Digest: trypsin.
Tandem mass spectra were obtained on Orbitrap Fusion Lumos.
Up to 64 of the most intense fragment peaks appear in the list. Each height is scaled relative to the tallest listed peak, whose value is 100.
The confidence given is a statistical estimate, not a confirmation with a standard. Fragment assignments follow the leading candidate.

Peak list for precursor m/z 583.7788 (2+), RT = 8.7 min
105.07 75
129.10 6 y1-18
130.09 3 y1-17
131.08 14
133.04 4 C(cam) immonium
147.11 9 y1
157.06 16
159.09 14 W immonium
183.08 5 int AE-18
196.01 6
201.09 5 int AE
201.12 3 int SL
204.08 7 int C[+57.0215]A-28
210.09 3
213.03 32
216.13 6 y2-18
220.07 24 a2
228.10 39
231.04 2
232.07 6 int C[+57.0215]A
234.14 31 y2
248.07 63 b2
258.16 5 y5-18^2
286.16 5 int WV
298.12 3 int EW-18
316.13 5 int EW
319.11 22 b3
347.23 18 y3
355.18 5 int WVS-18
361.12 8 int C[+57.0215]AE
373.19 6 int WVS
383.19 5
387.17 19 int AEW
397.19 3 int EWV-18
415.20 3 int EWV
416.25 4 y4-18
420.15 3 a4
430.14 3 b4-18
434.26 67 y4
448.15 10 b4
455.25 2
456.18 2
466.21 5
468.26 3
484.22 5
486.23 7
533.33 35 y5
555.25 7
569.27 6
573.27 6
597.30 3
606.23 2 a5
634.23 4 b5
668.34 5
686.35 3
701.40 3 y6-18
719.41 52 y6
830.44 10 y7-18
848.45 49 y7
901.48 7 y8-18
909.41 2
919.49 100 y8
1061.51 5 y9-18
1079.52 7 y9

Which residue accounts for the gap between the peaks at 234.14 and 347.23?
Delta = 113.09; match: leucine or isoleucine (L/I) (residue mass 113.08).

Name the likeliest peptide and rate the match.
SC[+57.0215]AEWVSLSK (0.99)

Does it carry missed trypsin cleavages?
Missed sites: 0.

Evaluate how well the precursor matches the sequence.
Error in ppm: -0.6 (calculated m/z 583.7792).

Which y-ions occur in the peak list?
y1, y2, y3, y4, y5, y6, y7, y8 and y9.

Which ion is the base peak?
The ion y8 gives the peak at m/z 919.49; it corresponds to the last 8 residues (AEWVSLSK), charge 1+.